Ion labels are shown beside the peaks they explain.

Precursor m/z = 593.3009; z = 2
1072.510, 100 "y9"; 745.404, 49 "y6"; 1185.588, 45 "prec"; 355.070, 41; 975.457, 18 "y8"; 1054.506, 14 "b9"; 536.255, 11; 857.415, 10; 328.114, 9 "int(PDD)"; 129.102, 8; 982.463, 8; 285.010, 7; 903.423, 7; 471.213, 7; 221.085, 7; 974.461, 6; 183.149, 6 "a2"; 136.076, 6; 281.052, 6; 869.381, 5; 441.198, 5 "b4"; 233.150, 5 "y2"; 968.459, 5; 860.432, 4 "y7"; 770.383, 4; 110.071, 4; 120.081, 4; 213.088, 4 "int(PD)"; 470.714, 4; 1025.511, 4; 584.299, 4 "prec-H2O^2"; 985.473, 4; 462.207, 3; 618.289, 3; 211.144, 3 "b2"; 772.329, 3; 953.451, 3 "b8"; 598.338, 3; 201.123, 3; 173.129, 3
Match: LPDDPRQMTL - almost certain, 99%
Modified residues: none | Matched intensity: 60% | Backbone bonds with an ion: 6 of 9 | Species: Homo sapiens | Observed mass: 1184.587 Da

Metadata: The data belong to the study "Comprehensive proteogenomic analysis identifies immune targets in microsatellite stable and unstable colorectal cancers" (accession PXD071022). The sample comes from Homo sapiens. The sample: material: primary tumor tissue (large intestine); clinical group: colorectal adenocarcinoma; extract: HLA class I peptides (W6/32 immunoprecipitation). Peptides analyzed as is, no protease digest. Tandem mass spectra were obtained on Orbitrap Ascend.